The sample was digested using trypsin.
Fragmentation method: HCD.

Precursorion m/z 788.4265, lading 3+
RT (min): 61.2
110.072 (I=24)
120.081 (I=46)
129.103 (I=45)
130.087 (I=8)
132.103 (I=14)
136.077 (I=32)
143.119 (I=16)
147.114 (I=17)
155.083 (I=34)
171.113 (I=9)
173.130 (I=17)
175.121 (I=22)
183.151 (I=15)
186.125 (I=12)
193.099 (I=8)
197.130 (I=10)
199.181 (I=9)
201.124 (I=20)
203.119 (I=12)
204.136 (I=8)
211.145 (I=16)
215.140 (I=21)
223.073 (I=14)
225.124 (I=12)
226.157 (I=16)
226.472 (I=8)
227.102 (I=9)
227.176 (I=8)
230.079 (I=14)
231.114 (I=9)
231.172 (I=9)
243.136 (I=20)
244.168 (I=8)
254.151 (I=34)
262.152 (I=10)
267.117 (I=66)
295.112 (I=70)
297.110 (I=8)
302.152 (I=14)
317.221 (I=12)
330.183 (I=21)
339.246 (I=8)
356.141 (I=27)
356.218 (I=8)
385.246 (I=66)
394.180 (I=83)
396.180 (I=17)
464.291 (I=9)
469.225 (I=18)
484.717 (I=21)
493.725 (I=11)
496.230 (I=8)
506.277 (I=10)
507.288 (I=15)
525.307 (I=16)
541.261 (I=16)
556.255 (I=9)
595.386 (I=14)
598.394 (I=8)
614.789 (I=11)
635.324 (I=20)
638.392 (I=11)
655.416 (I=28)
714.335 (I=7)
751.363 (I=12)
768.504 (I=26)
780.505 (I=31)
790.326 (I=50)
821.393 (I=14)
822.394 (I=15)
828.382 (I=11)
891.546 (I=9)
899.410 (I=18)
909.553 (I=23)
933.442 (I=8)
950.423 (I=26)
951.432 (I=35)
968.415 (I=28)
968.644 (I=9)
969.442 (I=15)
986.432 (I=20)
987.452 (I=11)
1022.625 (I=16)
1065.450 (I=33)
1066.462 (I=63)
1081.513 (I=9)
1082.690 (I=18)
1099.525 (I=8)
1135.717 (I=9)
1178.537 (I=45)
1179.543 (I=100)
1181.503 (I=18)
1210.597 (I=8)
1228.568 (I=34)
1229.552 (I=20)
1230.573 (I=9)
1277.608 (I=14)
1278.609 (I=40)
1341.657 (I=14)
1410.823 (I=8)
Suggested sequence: MSHISTGGGASLELLEGKPLPGVL
Match confidence: confident, 99%
Alternative assignments: none in contention
Share of listed intensity explained: 24% | Bond coverage: 16 of 23 | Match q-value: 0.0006 | Observed mass: 2362.258 Da
Peak annotations: 110.072 is imm. H, 132.103 is y1, 231.172 is y2, 254.151 is PGV internal, 356.141 is b3, 356.218 is LEL internal, 385.246 is y4, 464.291 is PLPGV internal, 469.225 is b4, 484.717 is b11-H2O++, 493.725 is b11++, 541.261 is b12-H2O++, 556.255 is b5, 595.386 is y6, 614.789 is b13++, 714.335 is b7, 780.505 is y8, 828.382 is b9, 891.546 is y9-H2O, 899.410 is b10, 909.553 is y9, 986.432 is b11, 1022.625 is y10, 1081.513 is b12-H2O, 1099.525 is b12, 1135.717 is y11, 1228.568 is b13, 1341.657 is b14